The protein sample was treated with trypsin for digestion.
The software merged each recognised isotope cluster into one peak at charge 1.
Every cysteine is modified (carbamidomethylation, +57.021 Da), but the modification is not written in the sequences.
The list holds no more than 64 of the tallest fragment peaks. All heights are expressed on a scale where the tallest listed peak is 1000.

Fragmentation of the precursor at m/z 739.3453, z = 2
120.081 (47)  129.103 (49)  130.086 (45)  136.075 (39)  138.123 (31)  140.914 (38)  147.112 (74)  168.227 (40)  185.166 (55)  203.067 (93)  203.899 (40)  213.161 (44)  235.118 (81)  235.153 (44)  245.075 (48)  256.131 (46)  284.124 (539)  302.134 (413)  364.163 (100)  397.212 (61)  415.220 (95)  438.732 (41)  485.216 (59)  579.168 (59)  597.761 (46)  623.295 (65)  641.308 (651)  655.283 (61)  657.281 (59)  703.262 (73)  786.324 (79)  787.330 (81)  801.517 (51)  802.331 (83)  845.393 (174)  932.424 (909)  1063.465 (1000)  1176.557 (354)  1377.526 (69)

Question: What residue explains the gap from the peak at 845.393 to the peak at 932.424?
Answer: gap=87.031; residue=serine (S); residue mass=87.032

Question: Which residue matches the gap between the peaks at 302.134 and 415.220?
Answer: Taking the difference yields 113.086, in agreement with leucine or isoleucine (L/I), residue mass 113.084.

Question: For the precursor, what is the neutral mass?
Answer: Neutral mass: 1476.676 Da; formula: (m/z − 1.00728) × 2.

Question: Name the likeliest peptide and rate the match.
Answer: N[Deamidated]SVLMSGFPHEMK
Estimated confidence: very likely, 95%

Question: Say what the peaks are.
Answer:
120.081 → immonium F
129.103 → y1-H2O
130.086 → y1-NH3
147.112 → y1
185.166 → internal VL-CO
203.067 → b2
213.161 → internal VL
235.118 → internal PH
284.124 → b3-H2O
302.134 → b3
364.163 → internal PHE
397.212 → b4-H2O
415.220 → b4
623.295 → y5-H2O
641.308 → y5
657.281 → b12-H2O²⁺
845.393 → y7
932.424 → y8
1063.465 → y9
1176.557 → y10

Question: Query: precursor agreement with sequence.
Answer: The error is +1.3 ppm relative to the theoretical m/z of 739.3443.